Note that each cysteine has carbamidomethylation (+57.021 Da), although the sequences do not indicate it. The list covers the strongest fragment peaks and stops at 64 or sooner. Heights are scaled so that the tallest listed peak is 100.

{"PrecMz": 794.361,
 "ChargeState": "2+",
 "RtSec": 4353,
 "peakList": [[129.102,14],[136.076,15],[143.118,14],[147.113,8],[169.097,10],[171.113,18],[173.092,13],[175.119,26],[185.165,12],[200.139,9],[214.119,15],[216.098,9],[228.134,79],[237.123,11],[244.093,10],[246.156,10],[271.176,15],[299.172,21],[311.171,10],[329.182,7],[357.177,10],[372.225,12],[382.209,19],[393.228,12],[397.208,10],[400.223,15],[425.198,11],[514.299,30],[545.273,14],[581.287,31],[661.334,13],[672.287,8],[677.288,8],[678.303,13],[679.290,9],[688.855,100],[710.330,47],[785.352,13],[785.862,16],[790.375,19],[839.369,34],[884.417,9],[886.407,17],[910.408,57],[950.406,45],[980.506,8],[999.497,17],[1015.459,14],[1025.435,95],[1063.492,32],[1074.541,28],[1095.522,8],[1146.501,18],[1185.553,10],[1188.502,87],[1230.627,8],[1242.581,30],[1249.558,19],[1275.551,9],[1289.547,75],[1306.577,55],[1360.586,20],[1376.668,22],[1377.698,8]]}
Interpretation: GGLATYDAEEGMFAR
Assignment confidence: 99%
PTMs: none | Chemical formula: C68H102N18O24S | Share of listed intensity explained: 53% | Backbone bonds with an ion: 11 of 14 | Measured neutral mass: 1586.707 Da
Ion assignments: imm. Y at 136.076 | internal GL-CO at 143.118 | internal GL at 171.113 | internal AT at 173.092 | y(1) at 175.119 | a(3) at 200.139 | b(3) at 228.134 | y(2) at 246.156 | a(4) at 271.176 | b(4) at 299.172 | a(5) at 372.225 | b(5)-H2O at 382.209 | y(3) at 393.228 | b(5) at 400.223 | b(6)-H2O at 545.273 | y(5) at 581.287 | y(12)-NH3(2+) at 672.287 | b(7) at 678.303 | y(6) at 710.330 | parent-H2O(2+) at 785.352 | y(7) at 839.369 | y(8) at 910.408 | y(9) at 1025.435 | y(10) at 1188.502 | y(11) at 1289.547 | y(12) at 1360.586

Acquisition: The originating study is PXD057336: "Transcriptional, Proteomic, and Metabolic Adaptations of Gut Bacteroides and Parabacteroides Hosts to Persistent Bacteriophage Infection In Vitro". Enzyme: trypsin. Fragmentation was carried out by HCD, with Orbitrap Exploris 480 as the instrument.